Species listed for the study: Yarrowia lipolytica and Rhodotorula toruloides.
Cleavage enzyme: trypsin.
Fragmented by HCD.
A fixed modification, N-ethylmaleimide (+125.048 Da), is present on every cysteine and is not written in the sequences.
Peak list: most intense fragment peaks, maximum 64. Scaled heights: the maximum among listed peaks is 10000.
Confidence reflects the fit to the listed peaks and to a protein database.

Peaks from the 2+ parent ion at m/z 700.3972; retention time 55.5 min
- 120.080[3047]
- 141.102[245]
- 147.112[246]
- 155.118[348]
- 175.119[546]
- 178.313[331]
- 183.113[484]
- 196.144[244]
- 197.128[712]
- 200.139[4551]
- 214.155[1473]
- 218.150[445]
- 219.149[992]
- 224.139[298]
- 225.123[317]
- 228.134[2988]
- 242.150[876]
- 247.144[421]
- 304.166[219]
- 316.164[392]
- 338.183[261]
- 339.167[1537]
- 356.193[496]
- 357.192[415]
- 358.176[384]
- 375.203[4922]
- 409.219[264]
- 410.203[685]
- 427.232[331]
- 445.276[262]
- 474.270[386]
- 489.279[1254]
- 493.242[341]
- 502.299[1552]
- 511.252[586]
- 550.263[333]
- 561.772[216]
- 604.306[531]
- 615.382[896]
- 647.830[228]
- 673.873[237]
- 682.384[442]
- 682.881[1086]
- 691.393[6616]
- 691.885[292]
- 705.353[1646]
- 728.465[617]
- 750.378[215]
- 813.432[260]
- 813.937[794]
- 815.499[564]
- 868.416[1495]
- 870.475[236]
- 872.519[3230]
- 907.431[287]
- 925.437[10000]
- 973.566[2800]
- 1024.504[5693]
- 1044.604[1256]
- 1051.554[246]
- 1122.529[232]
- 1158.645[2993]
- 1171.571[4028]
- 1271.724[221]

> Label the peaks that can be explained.
691.393 -> parent-H2O++ | 200.139 -> y(2)-H2O | 872.519 -> y(10) | 1158.645 -> y(13) | 228.134 -> int(IGG) | 973.566 -> y(11) | 502.299 -> y(6) | 339.167 -> b(3)-NH3 | 214.155 -> a(2) | 1044.604 -> y(12) | 615.382 -> y(7) | 242.150 -> b(2) | 410.203 -> b(4)-NH3 | 728.465 -> y(8) | 511.252 -> b(5)-NH3 | 815.499 -> y(9) | 356.193 -> b(3) | 218.150 -> y(2) | 427.232 -> b(4) | 225.123 -> b(2)-NH3 | 224.139 -> b(2)-H2O | 691.885 -> parent-NH3++ | 409.219 -> b(4)-H2O | 445.276 -> y(5) | 338.183 -> b(3)-H2O | 147.112 -> y(1) | 1051.554 -> b(12)-H2O | 1271.724 -> y(14)

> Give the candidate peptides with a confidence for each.
QLNATGSLIGGGIAK - 99%